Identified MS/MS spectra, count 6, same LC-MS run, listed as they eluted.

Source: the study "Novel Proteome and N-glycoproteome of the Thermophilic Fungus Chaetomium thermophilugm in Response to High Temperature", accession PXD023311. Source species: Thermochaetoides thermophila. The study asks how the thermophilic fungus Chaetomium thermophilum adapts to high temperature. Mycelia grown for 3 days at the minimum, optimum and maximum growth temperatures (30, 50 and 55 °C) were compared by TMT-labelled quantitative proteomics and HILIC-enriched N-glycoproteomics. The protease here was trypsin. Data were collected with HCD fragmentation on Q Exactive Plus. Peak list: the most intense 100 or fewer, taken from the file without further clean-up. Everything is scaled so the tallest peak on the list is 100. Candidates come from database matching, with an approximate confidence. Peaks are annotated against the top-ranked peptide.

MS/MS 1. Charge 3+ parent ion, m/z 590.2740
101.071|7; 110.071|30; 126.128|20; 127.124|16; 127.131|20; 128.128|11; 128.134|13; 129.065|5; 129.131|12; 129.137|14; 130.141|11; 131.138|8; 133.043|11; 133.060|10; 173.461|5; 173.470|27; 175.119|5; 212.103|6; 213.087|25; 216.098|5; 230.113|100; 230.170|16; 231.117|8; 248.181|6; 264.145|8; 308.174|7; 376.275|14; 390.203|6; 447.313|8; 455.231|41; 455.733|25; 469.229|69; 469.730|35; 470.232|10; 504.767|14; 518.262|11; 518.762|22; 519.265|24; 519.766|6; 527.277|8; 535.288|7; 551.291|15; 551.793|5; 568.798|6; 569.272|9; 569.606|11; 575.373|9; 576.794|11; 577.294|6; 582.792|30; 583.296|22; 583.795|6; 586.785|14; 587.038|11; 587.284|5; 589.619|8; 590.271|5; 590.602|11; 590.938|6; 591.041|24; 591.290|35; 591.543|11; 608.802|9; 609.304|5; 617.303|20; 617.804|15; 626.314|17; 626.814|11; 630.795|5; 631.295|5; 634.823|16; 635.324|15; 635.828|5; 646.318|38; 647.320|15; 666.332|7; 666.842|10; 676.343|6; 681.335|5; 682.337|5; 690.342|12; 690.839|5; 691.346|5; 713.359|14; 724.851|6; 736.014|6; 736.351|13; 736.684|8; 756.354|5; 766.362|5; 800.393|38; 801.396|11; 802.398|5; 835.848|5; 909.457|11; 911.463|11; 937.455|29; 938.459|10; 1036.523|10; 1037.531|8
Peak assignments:
  133.060 y1 +N
  230.113 y2 +P
  390.203 b1 +[TMT6plex]-C[Carbamidomethyl]
  518.262 b2 +Q
  646.318 b3 +Q
  800.393 b5 +PG
  937.455 b6 +H
  469.229 b6++
  1036.523 b7 +V
  518.762 b7++
  582.792 b8++ +Q
  626.314 b9++ +S
  690.342 b10++ +Q
  212.103 y2-H2O
  213.087 y2-NH3
  617.303 b9-H2O++
  681.335 b10-H2O++
  909.457 a6
  590.271 parent+++
  216.098 QS internal
  519.265 PGHVQ internal
  101.071 immonium Q
  110.071 immonium H
  133.043 immonium C(cam)
  230.170 cleaved tag
  126.128 reporter ion
  127.124 reporter ion
  127.131 reporter ion
  128.128 reporter ion
  128.134 reporter ion
  129.131 reporter ion
  129.137 reporter ion
  130.141 reporter ion
  131.138 reporter ion
  231.117 y2 isotope
  469.730 b6++ isotope
  470.232 b6++ 2nd isotope
  583.296 b8++ isotope
  583.795 b8++ 2nd isotope
  617.804 b9-H2O++ isotope
  626.814 b9++ isotope
  647.320 b3 isotope
  690.839 b10++ isotope
  691.346 b10++ 2nd isotope
  801.396 b5 isotope
  802.398 b5 2nd isotope
  938.459 b6 isotope
  1037.531 b7 isotope
Best hit: [TMT6plex]-C[Carbamidomethyl]QQPGHVQSQC[Carbamidomethyl]PN
Confidence in the match: almost certain, 99%
Modifications: a TMT 6/10/11-plex tag on the N-terminus, carbamidomethylation on C1 and carbamidomethylation on C11
Formula: C68[13C]4H114N23[15N]O24S2
Matched intensity: 61%

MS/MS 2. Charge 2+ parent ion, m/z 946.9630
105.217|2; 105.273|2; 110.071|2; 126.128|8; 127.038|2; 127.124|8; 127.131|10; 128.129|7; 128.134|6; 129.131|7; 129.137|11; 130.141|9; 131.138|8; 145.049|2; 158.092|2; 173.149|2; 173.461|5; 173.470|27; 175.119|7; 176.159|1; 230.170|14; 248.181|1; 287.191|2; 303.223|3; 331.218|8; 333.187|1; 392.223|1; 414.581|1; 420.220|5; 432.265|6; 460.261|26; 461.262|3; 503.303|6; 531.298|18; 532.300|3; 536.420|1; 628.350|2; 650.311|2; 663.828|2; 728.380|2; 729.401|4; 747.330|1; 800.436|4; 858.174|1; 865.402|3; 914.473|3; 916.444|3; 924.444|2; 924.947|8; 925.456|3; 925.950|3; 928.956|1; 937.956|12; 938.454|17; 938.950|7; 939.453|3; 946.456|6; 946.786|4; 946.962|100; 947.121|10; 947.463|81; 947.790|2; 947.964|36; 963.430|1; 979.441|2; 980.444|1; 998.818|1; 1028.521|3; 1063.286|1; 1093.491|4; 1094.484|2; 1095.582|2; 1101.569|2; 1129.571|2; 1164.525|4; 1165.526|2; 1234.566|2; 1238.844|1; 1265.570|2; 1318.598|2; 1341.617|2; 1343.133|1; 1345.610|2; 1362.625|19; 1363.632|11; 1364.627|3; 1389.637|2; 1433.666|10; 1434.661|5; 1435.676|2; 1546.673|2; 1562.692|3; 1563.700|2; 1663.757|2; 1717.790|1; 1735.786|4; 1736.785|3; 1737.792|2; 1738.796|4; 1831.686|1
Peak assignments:
  175.119 y1 +R
  333.187 y3 +SA
  420.220 y4 +S
  650.311 y6 +TE
  865.402 y8 +TN
  979.441 y9 +N
  1093.491 y10 +N
  1164.525 y11 +A
  1265.570 y12 +T
  1362.625 y13 +P
  1433.666 y14 +A
  1562.692 y15 +E
  331.218 b1 +[TMT6plex]-T
  460.261 b2 +E
  531.298 b3 +A
  628.350 b4 +P
  729.401 b5 +T
  800.436 b6 +A
  914.473 b7 +N
  1028.521 b8 +N
  1129.571 b9 +T
  158.092 y1-NH3
  747.330 y7-NH3
  1345.610 y13-NH3
  303.223 a1
  432.265 a2
  503.303 a3
  1101.569 a9
  937.956 parent-H2O++
  938.454 parent-NH3++
  946.962 parent++
  230.170 cleaved tag
  126.128 reporter ion
  127.124 reporter ion
  127.131 reporter ion
  128.129 reporter ion
  128.134 reporter ion
  129.131 reporter ion
  129.137 reporter ion
  130.141 reporter ion
  131.138 reporter ion
  461.262 b2 isotope
  532.300 b3 isotope
  938.950 parent-NH3++ isotope
  939.453 parent-NH3++ 2nd isotope
  947.463 parent++ isotope
  947.964 parent++ 2nd isotope
  980.444 y9 isotope
  1165.526 y11 isotope
  1363.632 y13 isotope
  1364.627 y13 2nd isotope
  1434.661 y14 isotope
  1435.676 y14 2nd isotope
  1563.700 y15 isotope
Best hit: [TMT6plex]-TEAPTANNTNTESSAR
Confidence in the match: almost certain, 99%
Modifications: a TMT 6/10/11-plex tag on the N-terminus
Formula: C72[13C]4H126N23[15N]O32
Matched intensity: 80%

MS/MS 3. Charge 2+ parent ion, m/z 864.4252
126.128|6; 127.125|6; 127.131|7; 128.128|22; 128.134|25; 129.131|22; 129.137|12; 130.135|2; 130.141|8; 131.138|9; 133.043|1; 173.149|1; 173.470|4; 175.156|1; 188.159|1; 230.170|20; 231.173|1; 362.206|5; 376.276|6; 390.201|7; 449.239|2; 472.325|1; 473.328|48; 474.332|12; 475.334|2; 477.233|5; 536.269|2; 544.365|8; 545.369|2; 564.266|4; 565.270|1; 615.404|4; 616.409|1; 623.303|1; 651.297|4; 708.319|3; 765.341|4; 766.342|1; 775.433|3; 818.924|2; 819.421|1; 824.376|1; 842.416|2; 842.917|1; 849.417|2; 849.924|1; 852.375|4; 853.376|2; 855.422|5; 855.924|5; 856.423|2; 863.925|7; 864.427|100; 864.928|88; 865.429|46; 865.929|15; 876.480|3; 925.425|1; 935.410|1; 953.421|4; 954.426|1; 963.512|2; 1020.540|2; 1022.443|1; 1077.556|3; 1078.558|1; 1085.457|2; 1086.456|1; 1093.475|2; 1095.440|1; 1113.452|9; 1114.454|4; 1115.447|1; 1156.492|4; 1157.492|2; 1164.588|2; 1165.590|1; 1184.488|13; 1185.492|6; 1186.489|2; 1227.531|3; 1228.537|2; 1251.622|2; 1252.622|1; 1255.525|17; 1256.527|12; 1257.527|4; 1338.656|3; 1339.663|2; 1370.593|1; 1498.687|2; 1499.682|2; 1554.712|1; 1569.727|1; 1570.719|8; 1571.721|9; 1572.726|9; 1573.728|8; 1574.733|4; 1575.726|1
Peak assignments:
  376.276 y1 +K[TMT6plex]
  473.328 y2 +P
  544.365 y3 +A
  615.404 y4 +A
  775.433 y5 +C[Carbamidomethyl]
  876.480 y6 +T
  963.512 y7 +S
  1020.540 y8 +G
  1077.556 y9 +G
  1164.588 y10 +S
  1251.622 y11 +S
  1338.656 y12 +S
  390.201 b1 +[TMT6plex]-C[Carbamidomethyl]
  477.233 b2 +S
  564.266 b3 +S
  651.297 b4 +S
  708.319 b5 +G
  765.341 b6 +G
  852.375 b7 +S
  953.421 b8 +T
  1113.452 b9 +C[Carbamidomethyl]
  1184.488 b10 +A
  1255.525 b11 +A
  935.410 b8-H2O
  1095.440 b9-H2O
  362.206 a1
  449.239 a2
  536.269 a3
  623.303 a4
  824.376 a7
  925.425 a8
  1085.457 a9
  1156.492 a10
  1227.531 a11
  855.422 parent-H2O++
  864.427 parent++
  133.043 immonium C(cam)
  230.170 cleaved tag
  126.128 reporter ion
  127.125 reporter ion
  127.131 reporter ion
  128.128 reporter ion
  128.134 reporter ion
  129.131 reporter ion
  129.137 reporter ion
  130.135 reporter ion
  130.141 reporter ion
  131.138 reporter ion
  231.173 cleaved tag isotope
  474.332 y2 isotope
  475.334 y2 2nd isotope
  545.369 y3 isotope
  565.270 b3 isotope
  616.409 y4 isotope
  766.342 b6 isotope
  853.376 b7 isotope
  855.924 parent-H2O++ isotope
  856.423 parent-H2O++ 2nd isotope
  864.928 parent++ isotope
  865.429 parent++ 2nd isotope
  865.929 parent++ 3rd isotope
  954.426 b8 isotope
  1078.558 y9 isotope
  1086.456 a9 isotope
  1114.454 b9 isotope
  1157.492 a10 isotope
  1165.590 y10 isotope
  1185.492 b10 isotope
  1186.489 b10 2nd isotope
  1228.537 a11 isotope
  1252.622 y11 isotope
  1256.527 b11 isotope
  1257.527 b11 2nd isotope
  1339.663 y12 isotope
Best hit: [TMT6plex]-C[Carbamidomethyl]SSSGGSTC[Carbamidomethyl]AAPK[TMT6plex]
Confidence in the match: almost certain, 99%
Modifications: a TMT 6/10/11-plex tag on the N-terminus, carbamidomethylation on C1, carbamidomethylation on C9 and a TMT 6/10/11-plex tag on K13
Formula: C63[13C]8H120N18[15N]2O25S2
Matched intensity: 90%

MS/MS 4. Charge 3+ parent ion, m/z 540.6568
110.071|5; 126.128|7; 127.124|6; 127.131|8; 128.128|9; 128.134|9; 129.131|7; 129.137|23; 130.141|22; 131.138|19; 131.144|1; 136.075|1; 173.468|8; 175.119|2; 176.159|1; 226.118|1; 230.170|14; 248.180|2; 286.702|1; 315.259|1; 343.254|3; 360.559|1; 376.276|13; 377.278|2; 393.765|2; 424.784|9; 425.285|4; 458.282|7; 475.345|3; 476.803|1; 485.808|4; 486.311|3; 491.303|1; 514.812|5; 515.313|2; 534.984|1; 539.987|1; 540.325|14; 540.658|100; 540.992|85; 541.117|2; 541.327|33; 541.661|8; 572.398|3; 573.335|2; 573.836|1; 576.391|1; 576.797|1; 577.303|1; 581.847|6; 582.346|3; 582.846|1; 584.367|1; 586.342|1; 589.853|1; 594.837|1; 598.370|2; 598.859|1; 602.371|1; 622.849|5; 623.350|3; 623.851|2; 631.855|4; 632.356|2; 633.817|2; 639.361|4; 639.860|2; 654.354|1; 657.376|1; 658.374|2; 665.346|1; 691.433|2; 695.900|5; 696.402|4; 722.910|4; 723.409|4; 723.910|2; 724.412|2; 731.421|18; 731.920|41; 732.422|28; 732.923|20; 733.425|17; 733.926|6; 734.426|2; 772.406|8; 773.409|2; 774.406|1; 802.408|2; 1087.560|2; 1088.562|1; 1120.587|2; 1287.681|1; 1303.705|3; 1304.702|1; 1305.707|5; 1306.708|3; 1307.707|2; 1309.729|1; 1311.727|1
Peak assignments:
  376.276 y1 +K[TMT6plex]
  491.303 y2 +D
  424.784 y3++ +K[TMT6plex]
  581.847 y6++ +QAD
  639.361 y7++ +D
  343.254 b1 +[TMT6plex]-L
  458.282 b2 +D
  586.342 b3 +Q
  657.376 b4 +A
  772.406 b5 +D
  622.849 b7++ +K[TMT6plex]D
  573.335 y6-NH3++
  315.259 a1
  534.984 parent-NH3+++
  540.658 parent+++
  230.170 cleaved tag
  126.128 reporter ion
  127.124 reporter ion
  127.131 reporter ion
  128.128 reporter ion
  128.134 reporter ion
  129.131 reporter ion
  129.137 reporter ion
  130.141 reporter ion
  131.138 reporter ion
  131.144 reporter ion
  377.278 y1 isotope
  425.285 y3++ isotope
  540.992 parent+++ isotope
  541.327 parent+++ 2nd isotope
  541.661 parent+++ 3rd isotope
  573.836 y6-NH3++ isotope
  582.346 y6++ isotope
  582.846 y6++ 2nd isotope
  623.350 b7++ isotope
  623.851 b7++ 2nd isotope
  639.860 y7++ isotope
  773.409 b5 isotope
  774.406 b5 2nd isotope
Best hit: [TMT6plex]-LDQADK[TMT6plex]DK[TMT6plex]
Confidence in the match: almost certain, 99%
Modifications: a TMT 6/10/11-plex tag on the N-terminus, a TMT 6/10/11-plex tag on K6 and a TMT 6/10/11-plex tag on K8
Formula: C62[13C]12H125N14[15N]3O22
Matched intensity: 62%

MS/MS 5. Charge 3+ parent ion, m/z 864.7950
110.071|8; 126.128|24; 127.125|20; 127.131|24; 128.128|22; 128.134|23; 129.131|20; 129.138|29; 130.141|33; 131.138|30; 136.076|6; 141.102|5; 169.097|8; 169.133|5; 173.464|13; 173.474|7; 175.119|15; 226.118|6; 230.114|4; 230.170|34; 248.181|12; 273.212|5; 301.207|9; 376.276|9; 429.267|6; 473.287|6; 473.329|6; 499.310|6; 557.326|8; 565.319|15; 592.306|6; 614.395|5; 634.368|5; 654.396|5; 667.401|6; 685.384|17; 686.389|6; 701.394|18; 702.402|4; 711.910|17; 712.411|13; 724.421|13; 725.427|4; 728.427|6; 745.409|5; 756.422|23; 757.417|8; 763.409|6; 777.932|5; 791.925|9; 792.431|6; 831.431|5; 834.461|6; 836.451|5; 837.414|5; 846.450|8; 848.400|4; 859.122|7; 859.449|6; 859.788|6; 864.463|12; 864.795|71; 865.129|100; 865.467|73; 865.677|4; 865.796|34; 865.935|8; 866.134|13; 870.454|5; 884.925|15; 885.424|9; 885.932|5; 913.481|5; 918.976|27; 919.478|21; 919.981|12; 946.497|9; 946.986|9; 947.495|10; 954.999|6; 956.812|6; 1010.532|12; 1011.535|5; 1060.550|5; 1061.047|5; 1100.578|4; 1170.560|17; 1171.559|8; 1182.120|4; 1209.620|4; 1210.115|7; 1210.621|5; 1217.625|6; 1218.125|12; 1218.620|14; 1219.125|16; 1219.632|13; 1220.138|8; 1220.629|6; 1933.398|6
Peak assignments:
  175.119 y1 +R
  473.287 y4 +QLG
  701.394 y6 +VE
  913.481 y8 +PD
  1010.532 y9 +P
  1170.560 y10 +C[Carbamidomethyl]
  870.454 y13++ +PK[TMT6plex]D
  918.976 y14++ +P
  301.207 b1 +[TMT6plex]-A
  429.267 b2 +Q
  557.326 b3 +Q
  685.384 b4 +Q
  756.422 b5 +A
  654.396 b8++ +PPK[TMT6plex]
  711.910 b9++ +D
  791.925 b10++ +C[Carbamidomethyl]
  946.497 b13++ +PPD
  1060.550 b15++ +VE
  1209.620 b18++ +QLG
  836.451 b6-NH3
  273.212 a1
  728.427 a5
  859.122 parent-NH3+++
  864.795 parent+++
  667.401 PPK[TMT6plex]D internal
  230.170 cleaved tag
  126.128 reporter ion
  127.125 reporter ion
  127.131 reporter ion
  128.128 reporter ion
  128.134 reporter ion
  129.131 reporter ion
  129.138 reporter ion
  130.141 reporter ion
  131.138 reporter ion
  686.389 b4 isotope
  702.402 y6 isotope
  712.411 b9++ isotope
  792.431 b10++ isotope
  865.129 parent+++ isotope
  865.467 parent+++ 2nd isotope
  865.796 parent+++ 3rd isotope
  919.478 y14++ isotope
  919.981 y14++ 2nd isotope
  1011.535 y9 isotope
  1061.047 b15++ isotope
  1171.559 y10 isotope
  1210.115 b18++ isotope
  1210.621 b18++ 2nd isotope
Best hit: [TMT6plex]-AQQQAPPK[TMT6plex]DC[Carbamidomethyl]PPDVEQLGR
Confidence in the match: almost certain, 99%
Modifications: a TMT 6/10/11-plex tag on the N-terminus, a TMT 6/10/11-plex tag on K8 and carbamidomethylation on C10
Formula: C105[13C]8H184N30[15N]2O35S
Matched intensity: 69%

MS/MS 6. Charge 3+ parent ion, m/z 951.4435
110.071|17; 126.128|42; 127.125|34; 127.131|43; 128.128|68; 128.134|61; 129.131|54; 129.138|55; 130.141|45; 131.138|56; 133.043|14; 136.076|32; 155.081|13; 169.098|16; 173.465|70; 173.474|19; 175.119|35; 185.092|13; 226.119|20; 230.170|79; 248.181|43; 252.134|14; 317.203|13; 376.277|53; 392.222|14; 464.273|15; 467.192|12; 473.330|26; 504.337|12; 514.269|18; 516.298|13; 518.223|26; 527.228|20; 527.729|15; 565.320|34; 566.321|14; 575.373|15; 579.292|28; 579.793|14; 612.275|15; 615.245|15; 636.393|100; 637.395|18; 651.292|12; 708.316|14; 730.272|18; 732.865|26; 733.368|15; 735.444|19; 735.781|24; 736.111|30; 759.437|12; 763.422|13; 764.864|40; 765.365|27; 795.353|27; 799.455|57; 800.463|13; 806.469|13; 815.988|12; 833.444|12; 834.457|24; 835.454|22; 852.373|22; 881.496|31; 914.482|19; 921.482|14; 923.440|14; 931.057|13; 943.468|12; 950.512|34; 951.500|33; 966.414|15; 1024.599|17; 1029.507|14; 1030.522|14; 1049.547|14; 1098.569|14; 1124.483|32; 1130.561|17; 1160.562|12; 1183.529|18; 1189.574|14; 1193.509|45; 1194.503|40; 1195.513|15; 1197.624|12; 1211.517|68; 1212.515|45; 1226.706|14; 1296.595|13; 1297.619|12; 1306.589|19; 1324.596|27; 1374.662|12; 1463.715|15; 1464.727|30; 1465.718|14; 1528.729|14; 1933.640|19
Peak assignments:
  376.277 y1 +K[TMT6plex]
  636.393 y3 +PY
  799.455 y4 +Y
  914.482 y5 +D
  1029.507 y6 +D
  1130.561 y7 +T
  1374.662 y9 +PM[Oxidation]
  1528.729 y11 +PG
  764.864 y11++
  651.292 b4
  708.316 b5 +G
  795.353 b6 +S
  852.373 b7 +G
  966.414 b8 +N
  1124.483 b10 +SA
  1211.517 b11 +S
  1324.596 b12 +I
  1464.727 y11-CH4SO
  732.865 y11-CH4SO++
  1193.509 b11-H2O
  1306.589 b12-H2O
  1183.529 a11
  252.134 PGP internal
  615.245 PGPM[Oxidation]TD internal
  133.043 immonium C(cam)
  136.076 immonium Y
  230.170 cleaved tag
  126.128 reporter ion
  127.125 reporter ion
  127.131 reporter ion
  128.128 reporter ion
  128.134 reporter ion
  129.131 reporter ion
  129.138 reporter ion
  130.141 reporter ion
  131.138 reporter ion
  637.395 y3 isotope
  733.368 y11-CH4SO++ isotope
  765.365 y11++ isotope
  800.463 y4 isotope
  1194.503 b11-H2O isotope
  1195.513 b11-H2O 2nd isotope
  1212.515 b11 isotope
  1465.718 y11-CH4SO isotope
Best hit: [TMT6plex]-C[Carbamidomethyl]SSSGSGNSASIPGPM[Oxidation]TDDYPYK[TMT6plex]
Confidence in the match: highly likely, 95%
Modifications: a TMT 6/10/11-plex tag on the N-terminus, carbamidomethylation on C1, oxidation on M16 and a TMT 6/10/11-plex tag on K23
Formula: C114[13C]8H188N28[15N]2O44S2
Matched intensity: 58%